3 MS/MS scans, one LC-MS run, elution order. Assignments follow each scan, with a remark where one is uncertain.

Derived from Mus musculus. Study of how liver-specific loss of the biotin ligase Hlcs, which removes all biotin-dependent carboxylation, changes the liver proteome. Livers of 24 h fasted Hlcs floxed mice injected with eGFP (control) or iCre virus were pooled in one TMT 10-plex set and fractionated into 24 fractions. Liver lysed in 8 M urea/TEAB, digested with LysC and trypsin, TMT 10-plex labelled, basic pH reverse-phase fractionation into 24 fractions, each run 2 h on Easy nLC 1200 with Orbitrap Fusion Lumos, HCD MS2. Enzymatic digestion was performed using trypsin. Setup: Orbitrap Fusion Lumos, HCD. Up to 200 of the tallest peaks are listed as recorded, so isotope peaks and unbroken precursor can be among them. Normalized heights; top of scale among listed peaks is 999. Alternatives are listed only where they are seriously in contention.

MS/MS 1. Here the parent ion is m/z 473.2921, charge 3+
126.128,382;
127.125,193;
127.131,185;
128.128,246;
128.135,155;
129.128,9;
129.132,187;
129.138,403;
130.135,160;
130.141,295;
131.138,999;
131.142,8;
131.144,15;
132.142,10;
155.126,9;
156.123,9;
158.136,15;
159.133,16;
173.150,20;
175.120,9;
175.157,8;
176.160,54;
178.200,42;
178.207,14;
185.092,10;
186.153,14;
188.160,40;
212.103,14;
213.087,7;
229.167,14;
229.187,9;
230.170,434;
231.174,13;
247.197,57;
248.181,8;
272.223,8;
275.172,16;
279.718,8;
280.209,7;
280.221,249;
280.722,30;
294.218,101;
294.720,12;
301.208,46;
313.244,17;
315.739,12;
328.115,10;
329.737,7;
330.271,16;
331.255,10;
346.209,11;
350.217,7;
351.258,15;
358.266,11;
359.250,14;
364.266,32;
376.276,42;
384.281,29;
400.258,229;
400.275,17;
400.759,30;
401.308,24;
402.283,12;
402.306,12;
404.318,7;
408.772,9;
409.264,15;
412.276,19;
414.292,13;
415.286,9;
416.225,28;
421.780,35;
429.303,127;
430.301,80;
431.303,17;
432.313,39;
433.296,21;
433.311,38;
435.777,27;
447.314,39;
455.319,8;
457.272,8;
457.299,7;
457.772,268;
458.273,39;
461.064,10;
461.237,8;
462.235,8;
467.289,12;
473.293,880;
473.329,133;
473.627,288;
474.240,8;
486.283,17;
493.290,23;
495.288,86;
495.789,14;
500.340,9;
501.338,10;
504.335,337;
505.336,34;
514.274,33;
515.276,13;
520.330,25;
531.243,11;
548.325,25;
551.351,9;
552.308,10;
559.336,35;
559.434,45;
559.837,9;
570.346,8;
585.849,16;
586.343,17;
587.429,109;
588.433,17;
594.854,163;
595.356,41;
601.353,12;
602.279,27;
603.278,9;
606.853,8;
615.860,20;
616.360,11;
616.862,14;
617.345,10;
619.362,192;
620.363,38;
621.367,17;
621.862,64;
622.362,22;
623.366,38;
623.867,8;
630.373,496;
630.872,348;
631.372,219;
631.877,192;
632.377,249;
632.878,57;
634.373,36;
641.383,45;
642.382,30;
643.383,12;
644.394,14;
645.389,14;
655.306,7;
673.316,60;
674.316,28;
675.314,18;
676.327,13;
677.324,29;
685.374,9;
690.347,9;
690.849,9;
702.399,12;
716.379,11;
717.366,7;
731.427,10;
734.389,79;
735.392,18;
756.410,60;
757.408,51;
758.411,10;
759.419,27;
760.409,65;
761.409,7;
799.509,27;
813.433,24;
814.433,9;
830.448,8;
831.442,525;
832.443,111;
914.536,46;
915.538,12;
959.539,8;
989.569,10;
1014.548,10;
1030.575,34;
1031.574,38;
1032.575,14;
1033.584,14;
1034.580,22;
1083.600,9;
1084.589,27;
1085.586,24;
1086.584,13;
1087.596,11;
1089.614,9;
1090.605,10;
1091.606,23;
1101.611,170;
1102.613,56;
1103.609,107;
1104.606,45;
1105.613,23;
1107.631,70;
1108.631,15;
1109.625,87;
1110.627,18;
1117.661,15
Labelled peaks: none made
First choice: unknown
Observed mass: 1416.854 Da

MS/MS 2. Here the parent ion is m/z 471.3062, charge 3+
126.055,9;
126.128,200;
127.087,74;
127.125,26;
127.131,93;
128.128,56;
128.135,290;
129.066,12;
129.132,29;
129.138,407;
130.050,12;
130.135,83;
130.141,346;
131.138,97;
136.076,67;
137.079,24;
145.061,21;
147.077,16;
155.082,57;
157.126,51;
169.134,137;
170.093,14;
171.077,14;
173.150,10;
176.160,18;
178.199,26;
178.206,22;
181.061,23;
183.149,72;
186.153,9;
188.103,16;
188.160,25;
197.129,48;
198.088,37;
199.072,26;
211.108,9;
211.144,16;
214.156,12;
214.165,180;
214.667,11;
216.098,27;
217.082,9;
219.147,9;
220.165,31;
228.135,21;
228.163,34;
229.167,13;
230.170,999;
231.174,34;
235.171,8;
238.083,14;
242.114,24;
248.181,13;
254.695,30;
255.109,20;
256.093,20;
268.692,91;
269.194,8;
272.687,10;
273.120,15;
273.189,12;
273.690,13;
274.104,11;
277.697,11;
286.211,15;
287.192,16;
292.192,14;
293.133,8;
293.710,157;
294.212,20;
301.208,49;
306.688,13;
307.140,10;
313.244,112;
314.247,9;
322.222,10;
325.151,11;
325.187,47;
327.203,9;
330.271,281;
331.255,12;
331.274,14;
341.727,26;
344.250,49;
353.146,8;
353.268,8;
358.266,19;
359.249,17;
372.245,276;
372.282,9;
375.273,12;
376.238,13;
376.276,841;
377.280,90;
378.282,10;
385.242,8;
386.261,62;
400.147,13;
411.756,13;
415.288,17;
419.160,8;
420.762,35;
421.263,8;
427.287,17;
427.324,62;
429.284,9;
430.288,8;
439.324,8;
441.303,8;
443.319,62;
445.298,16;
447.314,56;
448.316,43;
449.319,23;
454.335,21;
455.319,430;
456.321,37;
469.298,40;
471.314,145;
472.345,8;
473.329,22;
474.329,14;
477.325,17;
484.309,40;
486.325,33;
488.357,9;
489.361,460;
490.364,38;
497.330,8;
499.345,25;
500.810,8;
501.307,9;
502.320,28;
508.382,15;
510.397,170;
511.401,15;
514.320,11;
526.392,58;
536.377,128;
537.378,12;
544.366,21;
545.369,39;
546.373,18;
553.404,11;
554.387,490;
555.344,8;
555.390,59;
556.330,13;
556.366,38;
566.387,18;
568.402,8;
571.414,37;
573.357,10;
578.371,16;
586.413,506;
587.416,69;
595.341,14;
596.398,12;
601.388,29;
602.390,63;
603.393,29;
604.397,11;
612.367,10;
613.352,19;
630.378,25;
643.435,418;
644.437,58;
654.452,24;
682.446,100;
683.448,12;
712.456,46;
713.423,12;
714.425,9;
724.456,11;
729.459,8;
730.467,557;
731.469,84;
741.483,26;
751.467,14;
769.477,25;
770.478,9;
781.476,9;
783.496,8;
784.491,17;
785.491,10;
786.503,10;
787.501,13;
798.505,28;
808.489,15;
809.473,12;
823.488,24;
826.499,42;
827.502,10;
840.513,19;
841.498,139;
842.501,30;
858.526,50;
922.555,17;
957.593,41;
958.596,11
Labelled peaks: y1 +K[TMT6plex] = 376.276 | y2 +L = 489.361 | y3 +P = 586.413 | y3++ = 293.710 | y4 +G = 643.435 | y4++ = 322.222 | y5 +S = 730.467 | y6 +Q = 858.526 | y7 +V = 957.593 | b2 +K[TMT6plex]P = 455.319 | b2++ = 228.163 | b3 +V = 554.387 | b3++ = 277.697 | b4 +Q = 682.446 | b4++ = 341.727 | b5 +S = 769.477 | b5++ = 385.242 | b6 +G = 826.499 | y1-H2O = 358.266 | y1-NH3 = 359.249 | y3-H2O = 568.402 | y5-H2O = 712.456 | y6-H2O = 840.513 | y6-NH3 = 841.498 | y6-H2O++ = 420.762 | b3-H2O = 536.377 | b3-H2O++ = 268.692 | b5-H2O = 751.467 | b5-H2O++ = 376.238 | b6-H2O = 808.489 | b6-NH3 = 809.473 | a1 = 330.271 | a2 = 427.324 | a3 = 526.392 | a4 = 654.452 | a5 = 741.483 | a6 = 798.505 | int GP-CO = 127.087 | int SG = 145.061 | int GP = 155.082 | int PV-CO = 169.134 | int PL-CO = 183.149 | int QS-CO = 188.103 | int PV = 197.129 | int QS-H2O = 198.088 | int PL = 211.144 | int QS = 216.098 | int VQ = 228.135 | int SGP = 242.114 | int QSG-H2O = 255.109 | int QSG = 273.120 | int PVQ = 325.187 | whole tag = 230.170 | reporter ion = 126.128 | reporter ion = 127.125 | reporter ion = 127.131 | reporter ion = 128.128 | reporter ion = 128.135 | reporter ion = 129.132 | reporter ion = 129.138 | reporter ion = 130.135 | reporter ion = 130.141 | reporter ion = 131.138 | whole tag iso1 = 231.174 | b3-H2O++ iso1 = 269.194 | y3++ iso1 = 294.212 | a1 iso1 = 331.274 | y1 iso1 = 377.280 | y1 iso2 = 378.282 | y6-H2O++ iso1 = 421.263 | b2 iso1 = 456.321 | y2 iso1 = 490.364 | b3-H2O iso1 = 537.378 | b3 iso1 = 555.390 | y3 iso1 = 587.416 | y4 iso1 = 644.437 | b4 iso1 = 683.448 | y5 iso1 = 731.469 | b5 iso1 = 770.478 | b6 iso1 = 827.502 | y6-NH3 iso1 = 842.501 | y7 iso1 = 958.596
First choice: K[TMT6plex]PVQSGPLK[TMT6plex], 95%
Modified residues: a TMT 6/10/11-plex tag on K1 and a TMT 6/10/11-plex tag on K9 | Organism: Mus musculus | Observed mass: 1410.897 Da | Order not fixed by the main ion series: K1-P2

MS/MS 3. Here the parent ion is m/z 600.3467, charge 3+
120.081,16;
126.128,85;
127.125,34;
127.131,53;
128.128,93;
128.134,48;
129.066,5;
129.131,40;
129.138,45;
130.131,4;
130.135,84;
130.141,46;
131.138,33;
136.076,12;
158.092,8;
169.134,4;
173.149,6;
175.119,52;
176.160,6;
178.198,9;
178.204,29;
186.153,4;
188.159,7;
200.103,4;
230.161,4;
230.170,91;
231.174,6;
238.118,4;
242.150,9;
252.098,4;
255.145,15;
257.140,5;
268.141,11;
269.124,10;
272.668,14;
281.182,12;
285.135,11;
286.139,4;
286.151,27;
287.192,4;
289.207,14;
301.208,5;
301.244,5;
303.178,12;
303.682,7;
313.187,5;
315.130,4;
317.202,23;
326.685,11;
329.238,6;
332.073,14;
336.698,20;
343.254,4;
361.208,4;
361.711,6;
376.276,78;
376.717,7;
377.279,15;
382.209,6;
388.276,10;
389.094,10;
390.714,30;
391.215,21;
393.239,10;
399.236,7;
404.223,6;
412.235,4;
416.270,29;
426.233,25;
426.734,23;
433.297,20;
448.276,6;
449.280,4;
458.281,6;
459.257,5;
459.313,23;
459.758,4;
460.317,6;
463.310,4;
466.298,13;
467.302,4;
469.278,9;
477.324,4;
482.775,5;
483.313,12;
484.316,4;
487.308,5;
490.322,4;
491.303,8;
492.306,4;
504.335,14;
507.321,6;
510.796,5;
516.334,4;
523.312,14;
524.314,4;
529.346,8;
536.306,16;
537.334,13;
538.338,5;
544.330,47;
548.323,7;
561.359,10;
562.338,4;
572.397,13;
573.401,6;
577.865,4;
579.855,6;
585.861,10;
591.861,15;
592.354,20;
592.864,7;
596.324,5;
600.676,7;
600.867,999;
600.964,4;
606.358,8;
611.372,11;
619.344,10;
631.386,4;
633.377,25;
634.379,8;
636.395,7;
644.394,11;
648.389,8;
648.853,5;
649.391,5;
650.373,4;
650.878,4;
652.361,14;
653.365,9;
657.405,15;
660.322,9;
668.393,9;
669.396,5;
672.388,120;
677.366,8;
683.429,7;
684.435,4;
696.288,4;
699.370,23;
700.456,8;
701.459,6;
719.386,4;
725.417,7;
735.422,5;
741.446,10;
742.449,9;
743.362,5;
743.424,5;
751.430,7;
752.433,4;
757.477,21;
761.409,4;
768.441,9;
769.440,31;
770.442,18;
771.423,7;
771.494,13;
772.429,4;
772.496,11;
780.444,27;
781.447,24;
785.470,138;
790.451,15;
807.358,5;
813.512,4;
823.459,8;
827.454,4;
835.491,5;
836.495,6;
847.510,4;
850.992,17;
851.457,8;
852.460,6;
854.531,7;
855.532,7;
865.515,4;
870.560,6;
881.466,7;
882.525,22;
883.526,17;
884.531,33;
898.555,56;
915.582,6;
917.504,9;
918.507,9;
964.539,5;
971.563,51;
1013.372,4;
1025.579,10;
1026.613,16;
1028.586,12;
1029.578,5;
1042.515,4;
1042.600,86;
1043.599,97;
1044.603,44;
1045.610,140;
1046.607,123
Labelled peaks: y1 +K[TMT6plex] = 376.276 | y2 +M[Oxidation] = 523.312 | y3 +L = 636.395 | y5 +AQ = 835.491 | b1 +[TMT6plex]-V = 329.238 | b2 +H = 466.298 | b3 +A = 537.334 | b4 +N[Deamidated] = 652.361 | b4++ = 326.685 | b5++ +Q = 390.714 | b6 +A = 851.457 | b6++ = 426.233 | b7 +I = 964.539 | b7++ = 482.775 | y2-CH4SO = 459.313 | y3-CH4SO = 572.397 | y4-CH4SO = 700.456 | y5-CH4SO = 771.494 | a1 = 301.244 | a6 = 823.459 | whole tag = 230.170 | reporter ion = 126.128 | reporter ion = 127.125 | reporter ion = 127.131 | reporter ion = 128.128 | reporter ion = 128.134 | reporter ion = 129.131 | reporter ion = 129.138 | reporter ion = 130.131 | reporter ion = 130.135 | reporter ion = 130.141 | reporter ion = 131.138 | whole tag iso1 = 231.174 | y1 iso1 = 377.279 | b5++ iso1 = 391.215 | b6++ iso1 = 426.734 | y2-CH4SO iso1 = 460.317 | b2 iso1 = 467.302 | y2 iso1 = 524.314 | b3 iso1 = 538.338 | y3-CH4SO iso1 = 573.401 | b4 iso1 = 653.365 | y4-CH4SO iso1 = 701.459 | y5-CH4SO iso1 = 772.496 | b6 iso1 = 852.460
First choice: [TMT6plex]-VHAN[Deamidated]QAIAQLM[Oxidation]K[TMT6plex], 75%; else something unlisted, 25%
Observed mass: 1798.018 Da